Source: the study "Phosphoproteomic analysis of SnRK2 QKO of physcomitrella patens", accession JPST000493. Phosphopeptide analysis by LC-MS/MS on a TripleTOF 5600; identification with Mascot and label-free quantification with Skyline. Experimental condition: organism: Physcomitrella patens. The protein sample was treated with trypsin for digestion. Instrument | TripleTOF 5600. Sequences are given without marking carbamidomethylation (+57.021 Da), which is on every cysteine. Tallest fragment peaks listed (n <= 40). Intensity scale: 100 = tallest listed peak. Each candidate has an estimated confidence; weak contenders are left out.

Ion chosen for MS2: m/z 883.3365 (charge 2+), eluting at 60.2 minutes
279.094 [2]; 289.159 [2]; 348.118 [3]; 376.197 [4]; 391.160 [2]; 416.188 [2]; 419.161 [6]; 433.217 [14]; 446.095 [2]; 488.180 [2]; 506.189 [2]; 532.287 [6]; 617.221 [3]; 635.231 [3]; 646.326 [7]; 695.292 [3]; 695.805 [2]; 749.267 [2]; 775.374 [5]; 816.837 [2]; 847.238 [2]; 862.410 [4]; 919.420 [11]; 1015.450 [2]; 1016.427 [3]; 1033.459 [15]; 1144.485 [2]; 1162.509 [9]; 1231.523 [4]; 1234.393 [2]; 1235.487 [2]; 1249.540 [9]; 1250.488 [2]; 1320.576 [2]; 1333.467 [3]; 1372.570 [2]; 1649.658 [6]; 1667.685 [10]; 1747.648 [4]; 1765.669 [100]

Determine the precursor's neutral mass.
Multiplying (m/z − 1.00728) by 2 gives a neutral mass of 1764.658 Da.

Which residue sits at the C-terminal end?
Residue: arginine (R).

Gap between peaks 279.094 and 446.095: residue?
Taking the difference yields 167.001, in agreement with serine (S) with phosphorylation, residue mass 166.998.

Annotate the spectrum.
y2 = 289.159; y3 = 376.197; y4 = 433.217; y5 = 532.287; y6 = 646.326; y7 = 775.374; y8 = 862.410; y9 = 919.420; y10 = 1033.459; y11 = 1162.509; y12 = 1249.540; y13 = 1320.576; b2 = 279.094; b3 = 446.095; b7 = 847.238; b11 = 1234.393; b12 = 1333.467; y4-NH3 = 416.188; y10-H2O = 1015.450; y10-NH3 = 1016.427; y11-H2O = 1144.485; y12-H2O = 1231.523; y14-H3PO4++ = 695.292; b3-H3PO4 = 348.118; b4-H3PO4 = 419.161; b5-H3PO4 = 506.189; b6-H3PO4 = 635.231; b7-H3PO4 = 749.267; b12-H3PO4 = 1235.487; p = 1765.669

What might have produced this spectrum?
1. YDS(ph)ASENGSENVGSNR, probability 0.99

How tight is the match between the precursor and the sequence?
-0.2 ppm, based on a calculated m/z of 883.3367.